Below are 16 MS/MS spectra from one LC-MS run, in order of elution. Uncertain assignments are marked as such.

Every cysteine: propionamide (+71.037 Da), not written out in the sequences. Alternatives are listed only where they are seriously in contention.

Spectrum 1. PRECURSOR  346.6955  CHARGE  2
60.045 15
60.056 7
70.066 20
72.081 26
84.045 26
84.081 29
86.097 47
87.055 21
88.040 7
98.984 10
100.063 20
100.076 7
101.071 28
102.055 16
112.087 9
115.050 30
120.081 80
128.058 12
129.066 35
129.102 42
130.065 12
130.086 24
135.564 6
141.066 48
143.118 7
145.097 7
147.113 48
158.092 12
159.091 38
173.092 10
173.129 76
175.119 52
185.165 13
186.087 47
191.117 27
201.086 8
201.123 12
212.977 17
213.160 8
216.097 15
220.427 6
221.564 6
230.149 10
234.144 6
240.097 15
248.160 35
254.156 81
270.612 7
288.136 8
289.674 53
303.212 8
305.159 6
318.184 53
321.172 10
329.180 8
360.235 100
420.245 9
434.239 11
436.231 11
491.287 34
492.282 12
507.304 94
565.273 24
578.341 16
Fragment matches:
mz,ion
360.235,y3
507.304,y4
254.156,y4²⁺
120.081,F immonium
318.184,y6²⁺
289.674,y5²⁺
175.119,y1
186.087,b3
129.066,internal GA
115.050,b2
84.081,K-NH3 immonium
101.071,internal GA-CO
87.055,a2
578.341,y5
158.092,a3
112.087,R-NH3 immonium
303.212,y2
Best hit: GGAFGKR
ID confidence: high
Lower-ranked matches: none found
Calculated mass: 691.3766 Da | Protein match: ATPase inhibitor, mitochondrial (ATP5IF1, P01096) | Cleavage: one end was not made by the enzyme

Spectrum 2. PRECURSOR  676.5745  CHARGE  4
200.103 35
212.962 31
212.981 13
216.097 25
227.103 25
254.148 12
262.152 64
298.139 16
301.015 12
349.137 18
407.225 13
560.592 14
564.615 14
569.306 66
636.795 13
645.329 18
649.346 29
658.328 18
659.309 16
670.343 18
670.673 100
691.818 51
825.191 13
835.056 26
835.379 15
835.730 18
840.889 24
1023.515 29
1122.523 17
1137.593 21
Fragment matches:
mz,ion
262.152,y2
691.818,y12²⁺
200.103,b2
1023.515,b9
835.056,y22³⁺
1122.523,y20-NH3²⁺
298.139,internal EPA
560.592,y15³⁺
Best hit: AQLEQREPAPEAPGESQQHELDSR at M+1
ID confidence: low
Lower-ranked matches: none found

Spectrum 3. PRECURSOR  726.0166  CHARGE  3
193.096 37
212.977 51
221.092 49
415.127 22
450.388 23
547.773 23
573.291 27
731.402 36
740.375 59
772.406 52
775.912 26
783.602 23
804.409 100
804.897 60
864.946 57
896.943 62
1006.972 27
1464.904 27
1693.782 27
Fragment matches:
mz,ion
804.409,y16²⁺
896.943,y18²⁺
740.375,y14²⁺
864.946,y18-CH4SO²⁺
772.406,y16-CH4SO²⁺
221.092,b2
193.096,a2
731.402,y7
Best hit: YGYGQGAGTLSM(+15.99)DKGESLGIR
ID confidence: fairly high
Lower-ranked matches: none found
Calculated mass: 2175.0266 Da | Protein match: Cysteine and glycine-rich protein 1 (CSRP1, Q3MHY1) | Cleavage: one end was not made by the enzyme

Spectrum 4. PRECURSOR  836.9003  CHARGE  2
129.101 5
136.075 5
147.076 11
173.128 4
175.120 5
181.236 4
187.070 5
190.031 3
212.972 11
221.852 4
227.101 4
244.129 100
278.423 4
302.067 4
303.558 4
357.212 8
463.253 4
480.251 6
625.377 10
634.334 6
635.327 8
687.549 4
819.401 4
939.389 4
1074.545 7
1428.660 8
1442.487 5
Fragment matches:
mz,ion
244.129,y2
147.076,y1
357.212,y3
1428.660,b16
187.070,b2
227.101,y2-NH3
Best hit: DALN(+0.98)GGDGKDGASGVLPQ at M+1
ID confidence: low
Lower-ranked matches: none found

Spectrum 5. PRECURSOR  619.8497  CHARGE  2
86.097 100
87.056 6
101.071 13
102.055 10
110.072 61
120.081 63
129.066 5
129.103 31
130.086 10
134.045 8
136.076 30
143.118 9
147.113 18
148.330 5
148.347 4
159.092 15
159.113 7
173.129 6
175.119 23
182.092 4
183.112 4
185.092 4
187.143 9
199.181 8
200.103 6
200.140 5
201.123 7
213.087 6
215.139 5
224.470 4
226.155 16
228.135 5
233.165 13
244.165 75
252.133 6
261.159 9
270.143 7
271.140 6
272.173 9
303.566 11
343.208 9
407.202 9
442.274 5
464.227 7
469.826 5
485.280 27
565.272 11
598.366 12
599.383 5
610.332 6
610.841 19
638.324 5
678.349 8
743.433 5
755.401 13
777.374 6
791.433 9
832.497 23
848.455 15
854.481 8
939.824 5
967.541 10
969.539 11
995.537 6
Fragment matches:
mz,ion
86.097,L/I immonium
244.165,y2
120.081,F immonium
110.072,H immonium
129.103,y1-H2O
485.280,y9²⁺
832.497,y8
610.841,parent-H2O²⁺
147.113,y1
226.155,y2-H2O
848.455,b8
101.071,Q immonium
565.272,b5
969.539,y9
130.086,y1-NH3
967.541,a9
407.202,b3
187.143,internal TI-CO
791.433,b7
678.349,b6
270.143,b2
464.227,b4
995.537,b9
252.133,b2-H2O
215.139,internal TI
Best hit: (+27.99)-LQHGTILGFPK
ID confidence: medium
Lower-ranked matches: none found

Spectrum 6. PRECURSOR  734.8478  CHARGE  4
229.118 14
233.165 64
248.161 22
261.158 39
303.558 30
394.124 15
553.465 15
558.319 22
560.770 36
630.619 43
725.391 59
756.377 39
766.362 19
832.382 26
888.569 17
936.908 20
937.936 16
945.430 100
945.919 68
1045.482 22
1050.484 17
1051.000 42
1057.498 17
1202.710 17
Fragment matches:
mz,ion
945.430,y17²⁺
630.619,y17³⁺
560.770,y10²⁺
832.382,y15²⁺
936.908,y17-NH3²⁺
1050.484,y19²⁺
394.124,internal DDY
229.118,b2
Best hit: LDDYLNTPLPEEIDADTRGDDEKGSR at M+2
ID confidence: low
Lower-ranked matches: none found

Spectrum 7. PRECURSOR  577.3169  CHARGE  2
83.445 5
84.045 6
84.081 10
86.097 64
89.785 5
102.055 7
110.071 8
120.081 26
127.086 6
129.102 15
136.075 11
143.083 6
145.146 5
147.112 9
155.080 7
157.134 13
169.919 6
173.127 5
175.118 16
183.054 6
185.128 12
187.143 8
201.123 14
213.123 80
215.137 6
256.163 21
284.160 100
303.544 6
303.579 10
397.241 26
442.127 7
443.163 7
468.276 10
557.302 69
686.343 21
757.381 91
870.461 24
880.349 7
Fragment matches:
mz,ion
284.160,b3
757.381,y7
213.123,b2
557.302,y5
86.097,L/I immonium
397.241,b4
870.461,y8
686.343,y6
256.163,a3
175.118,y1
185.128,a2
468.276,b5
102.055,E immonium
155.080,internal PG
127.086,internal PG-CO
84.045,E-H2O immonium
143.083,internal AA
Best hit: (+27.99)-LAAIAEPGVER
ID confidence: fairly high
Lower-ranked matches: none found
Calculated mass: 1152.6139 Da

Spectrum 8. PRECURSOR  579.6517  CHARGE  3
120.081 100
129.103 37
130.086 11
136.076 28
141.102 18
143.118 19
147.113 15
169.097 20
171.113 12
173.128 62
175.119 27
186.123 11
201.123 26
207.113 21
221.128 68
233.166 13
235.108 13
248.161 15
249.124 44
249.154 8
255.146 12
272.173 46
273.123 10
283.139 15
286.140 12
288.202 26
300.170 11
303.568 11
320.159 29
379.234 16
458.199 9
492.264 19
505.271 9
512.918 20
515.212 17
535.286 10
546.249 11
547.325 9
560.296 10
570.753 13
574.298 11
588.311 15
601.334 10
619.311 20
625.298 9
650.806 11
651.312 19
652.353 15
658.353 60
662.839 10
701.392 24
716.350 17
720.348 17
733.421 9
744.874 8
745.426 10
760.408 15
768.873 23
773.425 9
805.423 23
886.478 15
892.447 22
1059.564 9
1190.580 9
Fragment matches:
mz,ion
120.081,F immonium
658.353,y6
272.173,y2
175.119,y1
805.423,y7
892.447,y8
169.097,b2
141.102,a2
379.234,b4
255.146,y2-NH3
601.334,y5
745.426,b8
547.325,b6
Best hit: APPLPAPTVSFGSLEPR at M+1
ID confidence: high
Lower-ranked matches: none found
Calculated mass: 1734.9305 Da | Protein match: F-box/WD repeat-containing protein 9 (FBXW9, Q2T9T9)

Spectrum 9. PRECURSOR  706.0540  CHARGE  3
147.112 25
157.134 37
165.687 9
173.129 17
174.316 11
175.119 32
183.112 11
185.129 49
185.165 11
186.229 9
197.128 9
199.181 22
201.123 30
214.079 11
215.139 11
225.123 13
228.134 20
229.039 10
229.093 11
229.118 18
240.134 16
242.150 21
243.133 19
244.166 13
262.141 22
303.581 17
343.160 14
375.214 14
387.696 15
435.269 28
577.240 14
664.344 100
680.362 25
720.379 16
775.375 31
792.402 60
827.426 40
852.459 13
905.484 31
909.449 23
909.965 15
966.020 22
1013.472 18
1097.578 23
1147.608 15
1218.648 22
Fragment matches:
mz,ion
664.344,y6
792.402,y7
185.129,b2
157.134,a2
175.119,y1
775.375,y7-NH3
905.484,y8
201.123,internal ID-CO
435.269,y3
1097.578,b10
1218.648,y11
966.020,y17²⁺
242.150,internal LQ
228.134,internal NL
243.133,internal LE
229.118,internal ID
387.696,y7-H2O²⁺
1147.608,y10
343.160,internal IDN
225.123,internal LE-H2O
215.139,internal LE-CO
Best hit: IAIDNLEKAELLQGGDLFR at M+1
ID confidence: high
Lower-ranked matches: none found
Calculated mass: 2114.1372 Da | Protein match: BCL2 interacting protein 1 (BNIP1, A0ABI0NZA1)

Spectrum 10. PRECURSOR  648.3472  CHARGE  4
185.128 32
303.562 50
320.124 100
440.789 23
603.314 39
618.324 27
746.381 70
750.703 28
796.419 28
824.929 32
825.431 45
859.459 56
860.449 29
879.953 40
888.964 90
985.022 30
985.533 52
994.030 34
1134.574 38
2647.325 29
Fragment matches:
mz,ion
320.124,internal FGD
888.964,y16²⁺
746.381,y6
859.459,y7
985.533,y18-NH3²⁺
825.431,y14²⁺+i
879.953,y16-H2O²⁺
603.314,b6
1134.574,y9
994.030,y18²⁺
824.929,y14²⁺
985.022,y18-H2O²⁺
860.449,y15²⁺
796.419,y13²⁺
618.324,y5
Best hit: AVFGDLPLGAGTVEKFQLQSDQLR at M+1
ID confidence: fairly high
Lower-ranked matches: none found
Calculated mass: 2588.3599 Da | Protein match: Galactose mutarotase (GALM, Q5EA79)

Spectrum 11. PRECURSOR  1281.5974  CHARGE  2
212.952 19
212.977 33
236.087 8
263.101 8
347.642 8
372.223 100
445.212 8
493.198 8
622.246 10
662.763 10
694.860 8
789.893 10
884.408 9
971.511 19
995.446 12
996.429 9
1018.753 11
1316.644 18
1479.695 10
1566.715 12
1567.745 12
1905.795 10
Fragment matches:
mz,ion
372.223,y4
971.511,y9
1316.644,y12
1566.715,y14
995.446,b8
622.246,b5-H2O
1479.695,y13
263.101,b2
493.198,b4-H2O
Best hit: DFFTEQNLSYSEEPIM(+15.99)EIPGAK at M+1
ID confidence: fairly high
Lower-ranked matches: none found
Calculated mass: 2560.1679 Da | Protein match: Thiopurine S-methyltransferase (TPMT, Q17QQ2)

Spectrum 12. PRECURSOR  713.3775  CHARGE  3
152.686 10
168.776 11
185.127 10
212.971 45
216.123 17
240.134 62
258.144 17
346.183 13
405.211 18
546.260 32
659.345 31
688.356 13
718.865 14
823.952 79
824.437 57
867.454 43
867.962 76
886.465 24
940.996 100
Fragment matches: nothing assigned
Best hit: unknown

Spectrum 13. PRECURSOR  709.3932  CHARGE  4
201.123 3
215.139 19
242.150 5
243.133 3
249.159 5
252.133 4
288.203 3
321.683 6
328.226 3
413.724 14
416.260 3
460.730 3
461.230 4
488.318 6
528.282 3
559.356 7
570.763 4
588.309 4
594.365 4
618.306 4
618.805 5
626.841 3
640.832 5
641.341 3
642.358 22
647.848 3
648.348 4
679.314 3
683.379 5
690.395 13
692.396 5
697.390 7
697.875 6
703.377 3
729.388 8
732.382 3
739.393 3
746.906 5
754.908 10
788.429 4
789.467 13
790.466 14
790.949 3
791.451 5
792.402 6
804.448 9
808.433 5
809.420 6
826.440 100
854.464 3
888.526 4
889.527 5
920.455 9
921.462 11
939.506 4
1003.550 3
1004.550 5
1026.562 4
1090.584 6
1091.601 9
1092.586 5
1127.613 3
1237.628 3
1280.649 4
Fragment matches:
mz,ion
826.440,y7
642.358,y5
215.139,b2
413.724,y7²⁺
754.908,b14²⁺
804.448,b15²⁺
729.388,y6
321.683,y5²⁺
809.420,y7-NH3
808.433,y7-H2O
1004.550,b19²⁺
242.150,internal QL
683.379,y13-NH3²⁺
1026.562,y9
939.506,b18-NH3²⁺
854.464,y16²⁺
201.123,internal VT
328.226,b3
288.203,y2
1127.613,y10
528.282,y4-NH3
416.260,y3
Best hit: TLLGPM(+15.99)LLDRPLDGVVTSLPSPEQLR at M+1
ID confidence: fairly high
Lower-ranked matches: none found
Calculated mass: 2832.5419 Da | Protein match: 1-phosphatidylinositol 4,5-bisphosphate phosphodiesterase delta-1 (PLCD1, P10895)

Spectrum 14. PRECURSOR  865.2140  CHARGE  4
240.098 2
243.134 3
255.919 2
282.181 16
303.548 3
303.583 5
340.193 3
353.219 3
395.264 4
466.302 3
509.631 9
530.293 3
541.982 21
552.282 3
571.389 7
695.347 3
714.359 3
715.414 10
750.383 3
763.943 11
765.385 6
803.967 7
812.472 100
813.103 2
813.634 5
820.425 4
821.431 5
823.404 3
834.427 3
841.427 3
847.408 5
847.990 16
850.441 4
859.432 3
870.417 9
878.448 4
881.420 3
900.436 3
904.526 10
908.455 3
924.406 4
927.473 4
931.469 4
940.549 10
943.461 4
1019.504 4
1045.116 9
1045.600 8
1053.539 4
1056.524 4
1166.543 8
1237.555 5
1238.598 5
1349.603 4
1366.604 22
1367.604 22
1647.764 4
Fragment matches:
mz,ion
812.472,y15²⁺
1367.604,b13+i
1366.604,b13
541.982,y15³⁺
847.990,y16²⁺
282.181,internal PLA
763.943,y14²⁺
715.414,y13²⁺
904.526,y17²⁺
1045.116,y20²⁺
509.631,y14³⁺
571.389,y5
803.967,y15-NH3²⁺
765.385,b8
1237.555,b12
395.264,internal PLAL
1647.764,b16
466.302,internal PLALA
353.219,internal ALAP
243.134,internal LE
Best hit: EAPAGPLEEDDLEPLALAPPPAPRPPQDLIGLR at M+3
ID confidence: fairly high
Lower-ranked matches: none found
Calculated mass: 3453.8144 Da | Protein match: Symplekin (SYMPK, E1BJF6)

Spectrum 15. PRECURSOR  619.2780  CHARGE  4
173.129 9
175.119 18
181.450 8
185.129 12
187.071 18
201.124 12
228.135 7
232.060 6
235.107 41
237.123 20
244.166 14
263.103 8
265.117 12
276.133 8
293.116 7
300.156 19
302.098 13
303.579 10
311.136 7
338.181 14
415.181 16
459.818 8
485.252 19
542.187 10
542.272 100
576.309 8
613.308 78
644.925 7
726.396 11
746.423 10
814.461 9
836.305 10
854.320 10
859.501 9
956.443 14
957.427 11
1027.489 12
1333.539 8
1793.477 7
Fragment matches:
mz,ion
542.272,y4
613.308,y5
237.123,a2
300.156,internal GEL
485.252,y3
187.071,internal GE
175.119,y1
415.181,internal LADD
956.443,y8
338.181,y2
302.098,internal ADD
1027.489,y9
185.129,internal LA
265.117,b2
726.396,y6
854.320,b7-H2O
276.133,internal FQ
1333.539,b11
293.116,internal YE
Best hit: TYEM(+15.99)ETTFQGELADDLAGFYR at M+1
ID confidence: high
Lower-ranked matches: none found
Calculated mass: 2472.0791 Da | Protein match: Aminopeptidase N (ANPEP, P79098)

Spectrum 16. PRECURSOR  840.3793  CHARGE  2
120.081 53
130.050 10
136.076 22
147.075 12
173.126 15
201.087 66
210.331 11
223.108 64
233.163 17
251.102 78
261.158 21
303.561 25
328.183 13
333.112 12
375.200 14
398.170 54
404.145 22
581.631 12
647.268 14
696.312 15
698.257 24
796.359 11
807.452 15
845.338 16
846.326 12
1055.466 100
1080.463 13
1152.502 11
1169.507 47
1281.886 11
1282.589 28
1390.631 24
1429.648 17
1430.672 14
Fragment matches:
mz,ion
1055.466,y10
251.102,b2
201.087,y2-H2O
223.108,a2
398.170,b3
120.081,F immonium
1169.507,y11
1282.589,y12
698.257,y7
1390.631,b12
136.076,Y immonium
261.158,internal FL
233.163,internal FL-CO
1429.648,y13
845.338,y8
375.200,internal FLN
Best hit: SYFLNPLFGEAEAEA with a sodium ion in place of a proton (+21.982 Da); the site is not settled
ID confidence: fairly high
Lower-ranked matches: none found
Protein match: Protein amnionless (AMN, F1MQD9)

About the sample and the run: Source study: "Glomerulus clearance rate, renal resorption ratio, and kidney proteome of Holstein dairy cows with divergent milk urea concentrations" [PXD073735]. Sampled organism(s): Bos taurus. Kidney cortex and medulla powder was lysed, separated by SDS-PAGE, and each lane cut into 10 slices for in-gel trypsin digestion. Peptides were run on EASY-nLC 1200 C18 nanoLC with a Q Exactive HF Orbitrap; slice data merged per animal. The sample: strain: German Holstein; material: kidney cortex and medulla; medium: total mixed ration, 15% crude protein. Digestion protease: trypsin. Instrument = Q Exactive HF.